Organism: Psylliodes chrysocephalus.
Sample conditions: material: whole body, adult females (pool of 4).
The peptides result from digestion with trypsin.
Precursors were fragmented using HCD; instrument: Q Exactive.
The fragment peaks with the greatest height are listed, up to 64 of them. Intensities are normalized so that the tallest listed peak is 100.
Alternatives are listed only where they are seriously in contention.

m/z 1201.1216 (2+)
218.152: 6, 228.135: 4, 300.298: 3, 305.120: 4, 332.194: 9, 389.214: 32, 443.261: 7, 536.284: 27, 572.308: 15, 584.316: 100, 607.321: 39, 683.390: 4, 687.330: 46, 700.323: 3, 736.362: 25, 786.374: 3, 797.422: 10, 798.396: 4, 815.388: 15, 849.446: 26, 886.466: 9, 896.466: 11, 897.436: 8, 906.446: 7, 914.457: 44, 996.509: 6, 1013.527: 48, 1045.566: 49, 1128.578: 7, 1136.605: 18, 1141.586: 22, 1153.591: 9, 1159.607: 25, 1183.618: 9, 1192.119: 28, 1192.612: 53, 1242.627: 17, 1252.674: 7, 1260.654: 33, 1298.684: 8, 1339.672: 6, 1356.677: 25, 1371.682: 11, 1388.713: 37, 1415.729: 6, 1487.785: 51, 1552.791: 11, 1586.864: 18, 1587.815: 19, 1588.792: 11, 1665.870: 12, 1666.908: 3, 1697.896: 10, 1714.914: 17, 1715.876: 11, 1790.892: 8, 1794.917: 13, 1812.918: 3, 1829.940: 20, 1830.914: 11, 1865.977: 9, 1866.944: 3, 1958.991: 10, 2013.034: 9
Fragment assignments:
- y2+, 218.15
- y3+, 332.19
- y4+, 389.21
- y5+, 536.28
- y6+, 607.32
- y7+, 736.36
- y8+, 849.45
- y10+, 1045.57
- y11+, 1159.61
- y12+, 1260.65
- y13+, 1388.71
- y14+, 1487.79
- y15+, 1586.86
- y16+, 1714.91
- y17+, 1829.94
- y18+, 1958.99
- b4+, 443.26
- b5+, 572.31
- b6+, 687.33
- b7+, 815.39
- b8+, 914.46
- b9+, 1013.53
- b10+, 1141.59
- b11+, 1242.63
- b12+, 1356.68
- b14+, 1552.79
- b15+, 1665.87
- b16+, 1794.92
- b17+, 1865.98
- b18+, 2013.03
- y13-NH3+, 1371.68
- y16-NH3+, 1697.90
- y17-NH3+, 1812.92
- b8-NH3+, 897.44
- b9-NH3+, 996.51
- a8+, 886.47
- precursor-H2O++, 1192.12
- precursor-NH3++, 1192.61
- int(NL), 228.14
Proposed peptide: KSNLEDQVVQTNPVLEAFGNAK
Match confidence: almost certain
PTMs: none | Calculated mass: 2400.2285 Da | Error: +0.1 ppm | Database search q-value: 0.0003 | Order taken from the database: K1-L4, P13-V14, A21-K22